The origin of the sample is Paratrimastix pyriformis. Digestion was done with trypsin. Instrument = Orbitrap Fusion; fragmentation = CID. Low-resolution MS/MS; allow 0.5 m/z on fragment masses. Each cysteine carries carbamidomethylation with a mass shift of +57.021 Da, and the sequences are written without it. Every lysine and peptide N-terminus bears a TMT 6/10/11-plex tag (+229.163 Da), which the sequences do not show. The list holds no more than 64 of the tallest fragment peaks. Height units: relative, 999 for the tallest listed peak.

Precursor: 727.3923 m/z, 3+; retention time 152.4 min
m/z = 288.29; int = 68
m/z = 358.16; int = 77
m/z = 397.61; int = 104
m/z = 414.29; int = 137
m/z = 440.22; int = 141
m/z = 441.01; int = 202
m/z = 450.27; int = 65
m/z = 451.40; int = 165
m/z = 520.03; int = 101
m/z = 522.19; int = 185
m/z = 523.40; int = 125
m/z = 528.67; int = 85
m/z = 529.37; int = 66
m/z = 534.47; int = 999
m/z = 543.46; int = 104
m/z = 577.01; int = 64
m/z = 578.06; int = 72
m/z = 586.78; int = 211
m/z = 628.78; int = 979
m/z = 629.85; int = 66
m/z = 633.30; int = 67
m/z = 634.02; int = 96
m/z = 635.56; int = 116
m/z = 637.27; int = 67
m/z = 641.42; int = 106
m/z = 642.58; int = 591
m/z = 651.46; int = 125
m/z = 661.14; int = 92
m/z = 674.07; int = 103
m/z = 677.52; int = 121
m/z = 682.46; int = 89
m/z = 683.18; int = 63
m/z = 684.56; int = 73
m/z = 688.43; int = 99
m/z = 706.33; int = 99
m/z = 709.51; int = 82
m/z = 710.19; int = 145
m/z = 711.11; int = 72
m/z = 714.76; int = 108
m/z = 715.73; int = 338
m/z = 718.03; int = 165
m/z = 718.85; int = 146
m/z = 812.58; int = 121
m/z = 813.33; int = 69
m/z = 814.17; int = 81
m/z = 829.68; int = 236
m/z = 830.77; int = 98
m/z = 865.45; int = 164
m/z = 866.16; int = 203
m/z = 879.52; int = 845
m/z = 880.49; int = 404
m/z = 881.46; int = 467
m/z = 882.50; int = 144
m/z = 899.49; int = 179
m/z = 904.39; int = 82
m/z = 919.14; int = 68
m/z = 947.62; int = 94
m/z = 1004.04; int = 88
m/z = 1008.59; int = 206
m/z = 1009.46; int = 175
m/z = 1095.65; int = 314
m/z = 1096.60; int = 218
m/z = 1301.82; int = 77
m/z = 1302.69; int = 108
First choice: AIPETASWSEPFIAYLR
ID confidence: 99%
Runners-up: -
Elemental formula: C100[13C]4H155N22[15N]O28
Cleavages seen: 9 of 16
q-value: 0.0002
Protein match: NAD-dependent epimerase/dehydratase family protein (PAPYR_2414, A0ABQ8USP5)
Protein positions: 5571-5587
Species: Paratrimastix pyriformis
Fragment ions: 288.29 is y2, 414.29 is b2, 440.22 is y7^2+, 450.27 is b7^2+, 451.40 is y3, 522.19 is y4, 534.47 is b8-H2O^2+, 543.46 is b8^2+, 578.06 is b9-H2O^2+, 586.78 is b9^2+, 641.42 is y10^2+, 642.58 is b10-H2O^2+, 651.46 is b10^2+, 812.58 is b6, 865.45 is b14^2+, 879.52 is y7, 880.49 is y7 13C, 881.46 is b7-H2O, 882.50 is b7-H2O 13C, 899.49 is b7, 1008.59 is y8, 1095.65 is y9, 1096.60 is y9 13C, 1301.82 is b10